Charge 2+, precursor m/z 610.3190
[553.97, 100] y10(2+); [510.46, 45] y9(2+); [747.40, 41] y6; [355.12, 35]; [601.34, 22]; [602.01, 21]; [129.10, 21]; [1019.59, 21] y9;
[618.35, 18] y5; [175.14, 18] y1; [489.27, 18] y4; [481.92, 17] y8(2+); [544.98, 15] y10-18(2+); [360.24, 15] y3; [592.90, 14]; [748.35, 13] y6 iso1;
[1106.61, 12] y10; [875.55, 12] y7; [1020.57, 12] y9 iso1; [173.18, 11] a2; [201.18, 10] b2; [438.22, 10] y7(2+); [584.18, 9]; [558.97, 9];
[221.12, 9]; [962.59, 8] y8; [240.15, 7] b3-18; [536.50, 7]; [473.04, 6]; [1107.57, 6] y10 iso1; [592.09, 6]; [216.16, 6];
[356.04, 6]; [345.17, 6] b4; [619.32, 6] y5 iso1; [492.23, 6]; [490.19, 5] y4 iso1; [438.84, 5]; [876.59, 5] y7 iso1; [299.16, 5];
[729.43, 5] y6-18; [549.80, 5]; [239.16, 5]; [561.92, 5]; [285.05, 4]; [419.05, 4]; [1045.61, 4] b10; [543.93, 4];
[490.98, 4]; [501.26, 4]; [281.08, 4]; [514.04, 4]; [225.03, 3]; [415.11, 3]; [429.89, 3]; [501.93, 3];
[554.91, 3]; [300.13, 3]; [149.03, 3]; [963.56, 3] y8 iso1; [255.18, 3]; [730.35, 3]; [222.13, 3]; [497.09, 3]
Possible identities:
1. LSGSKEEEGKR - 0.99
Chemical formula: C49H86N16O20
Mass error: +2.5 ppm
Explained intensity: 63%
Backbone bonds with an ion: 9 of 10
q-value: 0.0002
From protein: Succinate--CoA ligase [ADP-forming] subunit beta, mitochondrial (Tb10.6k15.3250, Q38AM2)
Location: 469-479
Measured neutral mass: 1218.623 Da
Residues whose order the peaks leave open: G9-K10

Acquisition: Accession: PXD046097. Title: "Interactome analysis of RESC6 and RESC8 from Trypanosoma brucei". This one is from Trypanosoma brucei. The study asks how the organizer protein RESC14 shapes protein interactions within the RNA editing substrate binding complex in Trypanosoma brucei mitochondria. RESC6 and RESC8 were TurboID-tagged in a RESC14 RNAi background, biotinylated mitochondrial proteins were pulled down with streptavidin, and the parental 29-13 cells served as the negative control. Sample conditions: strain: procyclic form 29-13; material: mitochondrial extract; extract: streptavidin pulldown of biotinylated proteins; genotype: RESC6-TurboID, RESC14 RNAi. Cleaved with trypsin. For these measurements the instrument was Orbitrap Fusion Lumos and fragmentation was done by HCD. Fragment masses are of low resolution, good to about 0.5 m/z.